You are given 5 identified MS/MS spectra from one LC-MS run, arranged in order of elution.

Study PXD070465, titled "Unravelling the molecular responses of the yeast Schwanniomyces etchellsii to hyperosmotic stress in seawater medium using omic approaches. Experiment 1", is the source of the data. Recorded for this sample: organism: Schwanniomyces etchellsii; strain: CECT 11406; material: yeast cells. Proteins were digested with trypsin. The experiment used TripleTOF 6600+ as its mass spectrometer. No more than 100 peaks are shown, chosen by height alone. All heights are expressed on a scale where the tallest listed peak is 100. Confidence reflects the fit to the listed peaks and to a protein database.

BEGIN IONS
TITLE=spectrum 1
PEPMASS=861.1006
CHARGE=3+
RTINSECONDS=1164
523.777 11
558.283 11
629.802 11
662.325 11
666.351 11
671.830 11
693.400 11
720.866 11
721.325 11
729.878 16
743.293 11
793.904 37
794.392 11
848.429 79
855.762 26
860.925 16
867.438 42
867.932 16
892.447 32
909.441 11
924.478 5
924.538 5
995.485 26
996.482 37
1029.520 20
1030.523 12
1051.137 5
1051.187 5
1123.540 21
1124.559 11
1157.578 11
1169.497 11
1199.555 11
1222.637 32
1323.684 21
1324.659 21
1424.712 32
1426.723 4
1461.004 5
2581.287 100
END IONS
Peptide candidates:
  RTFTTVADHQTTVQFPVYQGER: highly likely, 90%
Mods: none | Error: +3.0 ppm
Assigned peaks: b11++ = 629.802; b12-NH3++ = 671.830; b13-H2O++ = 720.866; b13++ = 729.878; b14++ = 793.904; y7+ = 848.429; b15++ = 867.438; b15++ isotope = 867.932; b8+ = 892.447; y8+ = 995.485; b9+ = 1029.520; b9+ isotope = 1030.523; y9+ = 1123.540; b10+ = 1157.578; y10+ = 1222.637; y11+ = 1323.684; y12+ = 1424.712; p+ = 2581.287

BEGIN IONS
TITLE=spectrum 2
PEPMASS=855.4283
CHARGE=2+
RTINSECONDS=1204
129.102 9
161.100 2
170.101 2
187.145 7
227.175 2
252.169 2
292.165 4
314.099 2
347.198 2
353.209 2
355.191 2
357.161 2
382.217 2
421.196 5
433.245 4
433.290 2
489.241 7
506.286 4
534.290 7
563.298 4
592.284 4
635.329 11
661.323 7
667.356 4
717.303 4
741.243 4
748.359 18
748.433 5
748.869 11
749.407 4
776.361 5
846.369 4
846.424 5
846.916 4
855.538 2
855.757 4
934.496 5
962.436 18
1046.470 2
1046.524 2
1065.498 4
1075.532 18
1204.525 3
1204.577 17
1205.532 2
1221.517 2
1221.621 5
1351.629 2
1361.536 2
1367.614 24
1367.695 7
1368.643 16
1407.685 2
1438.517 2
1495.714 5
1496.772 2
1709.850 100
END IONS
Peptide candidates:
  TIKYEIWDTAGQER: almost certain, 99%
Mods: none | Error: -0.0 ppm
Assigned peaks: a2+ = 187.145; internal KY = 292.165; y4+ = 489.241; b4+ = 506.286; internal IKYE = 534.290; b5+ = 635.329; y6+ = 661.323; y12++ = 748.359; b6+ = 748.433; y7+ = 776.361; p-H2O++ = 846.424; b7+ = 934.496; y8+ = 962.436; y9+ = 1075.532; y10+ = 1204.577; b10+ = 1221.621; y11+ = 1367.614; y12+ = 1495.714; p+ = 1709.850

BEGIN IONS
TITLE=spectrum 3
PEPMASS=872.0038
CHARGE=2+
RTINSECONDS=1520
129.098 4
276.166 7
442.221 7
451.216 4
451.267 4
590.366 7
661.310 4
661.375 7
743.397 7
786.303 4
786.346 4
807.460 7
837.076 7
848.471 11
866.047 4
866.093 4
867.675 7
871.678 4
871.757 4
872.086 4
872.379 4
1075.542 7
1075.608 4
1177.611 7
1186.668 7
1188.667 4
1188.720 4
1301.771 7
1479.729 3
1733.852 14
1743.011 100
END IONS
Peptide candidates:
  EALQILNLKETTLTR: highly likely, 90%
Mods: none | Error: -0.4 ppm
Assigned peaks: y2+ = 276.166; y7+ = 848.471; y9+ = 1075.608; y11+ = 1301.771; p+ = 1743.011

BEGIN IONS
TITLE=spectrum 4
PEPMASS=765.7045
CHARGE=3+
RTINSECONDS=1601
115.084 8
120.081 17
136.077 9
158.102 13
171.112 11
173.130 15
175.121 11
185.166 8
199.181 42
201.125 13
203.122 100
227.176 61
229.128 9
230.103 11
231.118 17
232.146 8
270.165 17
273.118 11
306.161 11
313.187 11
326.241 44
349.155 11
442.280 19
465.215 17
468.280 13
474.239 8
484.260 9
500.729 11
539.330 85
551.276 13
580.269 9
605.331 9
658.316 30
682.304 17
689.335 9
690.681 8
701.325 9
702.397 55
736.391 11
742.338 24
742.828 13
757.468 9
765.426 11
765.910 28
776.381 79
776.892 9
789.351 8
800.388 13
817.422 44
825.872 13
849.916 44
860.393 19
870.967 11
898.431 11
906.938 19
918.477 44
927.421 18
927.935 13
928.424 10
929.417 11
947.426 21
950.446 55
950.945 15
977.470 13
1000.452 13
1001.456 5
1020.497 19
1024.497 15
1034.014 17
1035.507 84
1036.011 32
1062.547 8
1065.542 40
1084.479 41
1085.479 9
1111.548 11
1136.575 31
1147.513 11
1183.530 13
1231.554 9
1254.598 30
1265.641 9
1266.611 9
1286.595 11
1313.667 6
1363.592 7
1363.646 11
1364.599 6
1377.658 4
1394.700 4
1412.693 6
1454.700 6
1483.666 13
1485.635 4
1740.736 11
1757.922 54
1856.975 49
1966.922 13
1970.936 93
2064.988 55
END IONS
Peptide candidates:
  MVPSKPMC[+57.0215]VEAFTDYPPLGR: almost certain, 99%
Mods: carbamidomethylation on C8 | Error: +0.8 ppm
Assigned peaks: immonium F = 120.081; immonium Y = 136.077; y1+ = 175.121; a2+ = 203.122; b2+ = 231.118; y2+ = 232.146; y5++ = 270.165; internal PSK = 313.187; y4+ = 442.280; y5+ = 539.330; b10++ = 580.269; b12++ = 689.335; y6+ = 702.397; y7-NH3+ = 800.388; y7+ = 817.422; y8+ = 918.477; b16++ = 927.421; y18-NH3++ = 1024.497; y9+ = 1065.542; y10+ = 1136.575; y11+ = 1265.641; b12+ = 1377.658; y18+ = 2064.988

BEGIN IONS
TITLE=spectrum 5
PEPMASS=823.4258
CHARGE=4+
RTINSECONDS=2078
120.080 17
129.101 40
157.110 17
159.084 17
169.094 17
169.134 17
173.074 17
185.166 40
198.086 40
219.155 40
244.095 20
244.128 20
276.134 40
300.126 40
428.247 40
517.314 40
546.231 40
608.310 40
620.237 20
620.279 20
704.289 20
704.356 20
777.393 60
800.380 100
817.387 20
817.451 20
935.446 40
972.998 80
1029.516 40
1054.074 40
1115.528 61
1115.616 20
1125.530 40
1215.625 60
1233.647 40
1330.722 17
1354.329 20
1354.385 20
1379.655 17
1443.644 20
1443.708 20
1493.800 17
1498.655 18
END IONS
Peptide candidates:
  LRELLETYQSIFVVGVDNVSSQQMHEIR: highly likely, 90%
Mods: none | Error: -0.7 ppm
Assigned peaks: immonium F = 120.080; y1-H2O+ = 157.110; b7++ = 428.247; b10-H2O++ = 608.310; y14++ = 800.380; y17++ = 972.998; y18++ = 1029.516; y9+ = 1115.528; b10-H2O+ = 1215.625; b10+ = 1233.647; y12+ = 1443.644; b12+ = 1493.800